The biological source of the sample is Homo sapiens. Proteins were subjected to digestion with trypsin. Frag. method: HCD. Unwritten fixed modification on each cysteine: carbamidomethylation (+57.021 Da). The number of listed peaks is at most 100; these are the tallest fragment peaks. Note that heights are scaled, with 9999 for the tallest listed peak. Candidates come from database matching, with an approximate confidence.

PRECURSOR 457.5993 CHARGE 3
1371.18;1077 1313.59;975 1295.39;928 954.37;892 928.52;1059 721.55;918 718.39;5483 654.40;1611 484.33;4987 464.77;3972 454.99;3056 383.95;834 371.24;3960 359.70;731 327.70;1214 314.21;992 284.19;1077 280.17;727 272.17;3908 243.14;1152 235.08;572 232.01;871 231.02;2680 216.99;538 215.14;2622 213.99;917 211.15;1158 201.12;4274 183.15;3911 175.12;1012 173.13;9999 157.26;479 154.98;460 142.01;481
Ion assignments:
  173.13 a2
  718.39 y6
  484.33 y4
  201.12 b2
  464.77 y8^2+
  371.24 y3
  183.15 internal PI-CO
  272.17 y2
  215.14 internal IE-CO
  654.40 y6-CH4SO
  327.70 y6-CH4SO^2+
  211.15 internal PI
  243.14 internal IE
  175.12 y1
  314.21 b3
  359.70 y6^2+
  235.08 internal SM(ox)
Rank 1: SLIEPISM(ox)IVPR - 99%
Modified residues: oxidation on M8; Formula: C61H107N15O18S; Monoisotopic mass: 1369.7639 Da; Share of listed intensity explained: 74%; From protein: Coronin-2A (CORO2A, Q92828); Position in protein: 348-359; Species: Homo sapiens; Measured neutral mass: 1369.776 Da